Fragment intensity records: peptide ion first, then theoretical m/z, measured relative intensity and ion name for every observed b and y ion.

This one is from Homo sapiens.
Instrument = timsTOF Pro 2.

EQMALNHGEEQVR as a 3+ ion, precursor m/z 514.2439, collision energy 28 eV
258.108	22	b2
402.246	4	y3
427.709	57	y7^2
484.731	56	y8^2
531.289	13	y4
541.273	80	y9^2
576.791	70	y10^2
642.312	100	y11^2
660.331	24	y5
706.341	13	y12^2
717.353	95	y6
854.411	68	y7
968.454	10	y8
1010.436	8	b9
1081.538	4	y9

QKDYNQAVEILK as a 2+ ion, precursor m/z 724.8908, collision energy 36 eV
260.197	100	y2
372.188	42	b3
502.324	69	y4
601.392	52	y5
672.429	52	y6
777.353	44	b6
800.488	10	y7
848.390	36	b7
914.531	54	y8
947.458	53	b8
1076.501	10	b9
1077.594	43	y9
1189.585	25	b10
1192.621	37	y10
1320.716	58	y11

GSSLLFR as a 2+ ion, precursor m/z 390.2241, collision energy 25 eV
322.187	21	y2
435.271	100	y3
458.261	19	b5
548.355	41	y4
635.388	88	y5
722.420	16	y6

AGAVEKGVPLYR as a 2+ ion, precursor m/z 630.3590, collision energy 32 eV
200.103	32	b3
299.171	33	b4
428.214	30	b5
548.319	50	y4
556.309	16	b6
613.330	19	b7
647.388	49	y5
704.409	100	y6
712.399	57	b8
809.452	33	b9
832.504	67	y7
922.536	25	b10
961.547	58	y8
1060.615	14	y9
1085.599	15	b11